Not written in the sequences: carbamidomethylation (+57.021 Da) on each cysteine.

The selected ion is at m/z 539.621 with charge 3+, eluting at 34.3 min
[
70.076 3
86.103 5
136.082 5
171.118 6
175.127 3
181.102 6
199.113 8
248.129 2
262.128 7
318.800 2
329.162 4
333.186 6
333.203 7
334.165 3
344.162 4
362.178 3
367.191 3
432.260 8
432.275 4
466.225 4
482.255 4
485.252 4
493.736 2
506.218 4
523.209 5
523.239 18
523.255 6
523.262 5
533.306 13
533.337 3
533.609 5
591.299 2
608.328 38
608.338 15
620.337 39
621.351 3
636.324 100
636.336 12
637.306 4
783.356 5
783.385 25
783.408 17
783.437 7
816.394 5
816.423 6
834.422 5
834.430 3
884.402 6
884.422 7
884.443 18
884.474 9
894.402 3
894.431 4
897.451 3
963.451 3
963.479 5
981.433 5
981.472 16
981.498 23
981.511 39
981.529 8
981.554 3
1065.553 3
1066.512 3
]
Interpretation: GRDHGIPTYSTVASR
Posterior probability: 99%
Other candidates: n/a
Modifications: none | Chemical formula: C68H109N23O23 | Calculated monoisotopic mass: 1615.8067 Da | Matched intensity: 55% | Cleavages seen: 10 of 14 | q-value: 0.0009 | Protein match: Peroxidase (Pxd_6, A0A6A4WS95) | Location: 620-634 | Organism: Amphibalanus amphitrite | Observed mass: 1615.841 Da | Order taken from the database: G1-D3, A13-R15
Peaks accounted for: 333.186 (y3); 432.260 (y4); 533.306 (y5); 620.337 (y6); 783.408 (y7); 884.443 (y8); 981.498 (y9); 329.162 (b3); 466.225 (b4); 523.239 (b5); 262.128 (b5++); 636.324 (b6); 367.191 (b7++); 834.422 (b8); 963.479 (y9-H2O); 482.255 (y9-H2O++); 506.218 (b5-NH3); 816.423 (b8-H2O); 1066.512 (b10-H2O); 608.328 (a6); 533.609 (precursor-H2O+++); 344.162 (PTY-H2O internal); 362.178 (PTY internal)

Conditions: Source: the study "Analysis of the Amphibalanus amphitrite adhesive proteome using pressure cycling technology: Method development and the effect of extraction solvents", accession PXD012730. The sample originates from Amphibalanus amphitrite. Gummy glue peeled from barnacle baseplates; pressure-cycling extraction with various solvents, reduction/alkylation, pressure-assisted LysC then trypsin digestion, SPE desalting; C18 reversed-phase nanoLC-MS/MS on TripleTOF 5600+ with 140 min gradient. Sample conditions: material: adhesive (gummy glue). Peptides were generated by digestion with trypsin. The mass spectrometer was TripleTOF 5600.